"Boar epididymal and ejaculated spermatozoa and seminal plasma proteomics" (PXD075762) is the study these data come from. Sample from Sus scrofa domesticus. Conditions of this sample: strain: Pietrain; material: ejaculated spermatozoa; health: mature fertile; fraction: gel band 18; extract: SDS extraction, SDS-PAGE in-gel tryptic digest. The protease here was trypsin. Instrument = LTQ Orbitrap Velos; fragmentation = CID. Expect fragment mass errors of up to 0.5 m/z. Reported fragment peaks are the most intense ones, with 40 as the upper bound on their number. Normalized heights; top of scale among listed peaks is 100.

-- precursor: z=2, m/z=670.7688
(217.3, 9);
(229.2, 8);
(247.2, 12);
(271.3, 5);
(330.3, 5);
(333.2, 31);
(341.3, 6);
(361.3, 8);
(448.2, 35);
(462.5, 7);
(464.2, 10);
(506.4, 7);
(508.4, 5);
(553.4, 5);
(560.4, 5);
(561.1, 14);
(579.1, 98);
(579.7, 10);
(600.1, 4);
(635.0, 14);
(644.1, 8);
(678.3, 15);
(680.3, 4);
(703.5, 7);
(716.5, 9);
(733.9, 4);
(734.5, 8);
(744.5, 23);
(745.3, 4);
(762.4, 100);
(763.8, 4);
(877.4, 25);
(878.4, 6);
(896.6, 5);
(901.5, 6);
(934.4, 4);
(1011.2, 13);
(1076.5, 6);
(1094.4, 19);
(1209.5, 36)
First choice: DLTDW(diox)VDGC(cam)DL, probability 0.90
Modifications: dioxidation on W5 and carbamidomethylation on C9
Molecular formula: C55H81N13O24S
Theoretical neutral mass: 1339.5238 Da
Bond coverage: 7 of 10
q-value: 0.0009
Measured neutral mass: 1339.523 Da
Stretches of unproven order: D1-T3, D4-W5
Ion assignments:
247.2	y2
330.3	b3
464.2	y4
579.1	y5
678.3	y6
744.5	b6-H2O
745.3	b6-H2O iso1
762.4	b6
877.4	b7
934.4	b8
1011.2	y8
1076.5	b9-H2O
1094.4	b9
1209.5	b10